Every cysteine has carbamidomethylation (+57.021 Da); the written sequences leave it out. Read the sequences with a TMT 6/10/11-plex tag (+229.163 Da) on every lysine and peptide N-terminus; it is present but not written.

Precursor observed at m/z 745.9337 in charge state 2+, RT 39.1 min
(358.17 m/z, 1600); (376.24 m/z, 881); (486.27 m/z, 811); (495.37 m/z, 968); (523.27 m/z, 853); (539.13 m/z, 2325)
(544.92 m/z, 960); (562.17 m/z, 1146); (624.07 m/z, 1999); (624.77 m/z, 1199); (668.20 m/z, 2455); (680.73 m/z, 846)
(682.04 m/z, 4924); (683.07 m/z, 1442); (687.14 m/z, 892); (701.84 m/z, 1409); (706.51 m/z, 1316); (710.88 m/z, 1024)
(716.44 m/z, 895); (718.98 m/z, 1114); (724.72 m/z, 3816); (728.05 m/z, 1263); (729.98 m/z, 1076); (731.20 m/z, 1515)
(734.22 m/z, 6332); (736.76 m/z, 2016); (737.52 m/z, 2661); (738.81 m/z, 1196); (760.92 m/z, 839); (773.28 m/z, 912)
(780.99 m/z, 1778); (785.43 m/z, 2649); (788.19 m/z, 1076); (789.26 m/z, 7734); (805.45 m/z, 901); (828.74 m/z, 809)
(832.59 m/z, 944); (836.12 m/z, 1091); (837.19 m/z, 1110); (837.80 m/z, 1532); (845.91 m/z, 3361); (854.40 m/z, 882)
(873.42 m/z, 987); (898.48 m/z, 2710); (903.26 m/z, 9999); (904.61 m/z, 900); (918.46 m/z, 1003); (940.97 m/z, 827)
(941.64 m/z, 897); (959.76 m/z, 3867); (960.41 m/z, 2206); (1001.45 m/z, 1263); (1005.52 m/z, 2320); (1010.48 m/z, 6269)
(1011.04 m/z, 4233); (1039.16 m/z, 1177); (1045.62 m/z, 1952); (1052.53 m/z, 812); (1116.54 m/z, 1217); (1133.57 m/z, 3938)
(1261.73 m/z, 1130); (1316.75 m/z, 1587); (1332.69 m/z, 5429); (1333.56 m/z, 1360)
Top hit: QQSLVLFAAER (0.99)
Formula: C64[13C]4H112N17[15N]O19
Cleavages seen: 8 of 10
Taxon: Escherichia coli
Specificity: one end was not made by the enzyme
Stretches of unproven order: A8-E10
Peak assignments:
805.45: y7
918.46: y8
1005.52: y9
1133.57: y10
358.17: b1
486.27: b2
785.43: b5
898.48: b6
1045.62: b7
1316.75: b10
1116.54: b8 or y10-17
736.76: p-18^2+

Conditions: The analysed material came from Escherichia coli. Conditions of this sample: strain: DH5-alpha; material: cell lysate digest; medium: LB broth. The protein sample was treated with trypsin for digestion. Fragment spectra were generated by CID and measured on Orbitrap Fusion. Fragment masses are of low resolution, good to about 0.5 m/z.